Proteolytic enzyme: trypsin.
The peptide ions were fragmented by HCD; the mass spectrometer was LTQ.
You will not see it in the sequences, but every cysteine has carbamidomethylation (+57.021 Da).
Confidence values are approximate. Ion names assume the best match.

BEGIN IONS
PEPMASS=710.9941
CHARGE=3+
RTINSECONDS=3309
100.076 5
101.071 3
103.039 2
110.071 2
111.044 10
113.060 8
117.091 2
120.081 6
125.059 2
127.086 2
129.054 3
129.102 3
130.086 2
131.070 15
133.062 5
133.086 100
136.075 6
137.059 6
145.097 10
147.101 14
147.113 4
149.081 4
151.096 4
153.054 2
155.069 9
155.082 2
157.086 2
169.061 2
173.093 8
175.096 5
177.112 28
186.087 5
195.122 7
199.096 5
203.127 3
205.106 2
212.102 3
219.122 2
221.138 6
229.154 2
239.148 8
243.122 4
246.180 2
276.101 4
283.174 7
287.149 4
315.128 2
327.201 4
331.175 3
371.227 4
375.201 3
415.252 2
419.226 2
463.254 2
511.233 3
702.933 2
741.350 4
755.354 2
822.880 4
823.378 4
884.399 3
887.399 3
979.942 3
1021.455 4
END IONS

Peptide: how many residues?
18 amino acid residues.

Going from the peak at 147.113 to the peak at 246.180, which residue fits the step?
Gap: 99.067 | Match: valine (V) | Residue mass: 99.068

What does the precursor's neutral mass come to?
2129.960 Da, which is the difference m/z − 1.00728 multiplied by 3.

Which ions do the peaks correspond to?
mz,ion
101.071,imm. Q
110.071,imm. H
120.081,imm. F
129.102,y1-H2O+
130.086,y1-NH3+
136.075,imm. Y
145.097,a2+
147.113,y1+
155.082,b2-H2O+
173.093,b2+
212.102,b3-H2O+
229.154,y2-NH3+
246.180,y2+
511.233,y8++
741.350,y12++
755.354,y6+
822.880,y13++
823.378,y13++ M+1
884.399,y7+
887.399,y14++
979.942,y16++
1021.455,y8+

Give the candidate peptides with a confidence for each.
ATGQEYAEFLHEFMCAVK (confidence 0.99)

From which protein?
NADP-dependent malic enzyme 2 (NADP-ME2, Q9LYG3), residues 250 to 267.

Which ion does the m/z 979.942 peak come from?
The ion y16++ accounts for m/z 979.942: the last 16 residues (GQEYAEFLHEFMCAVK), charge 2+.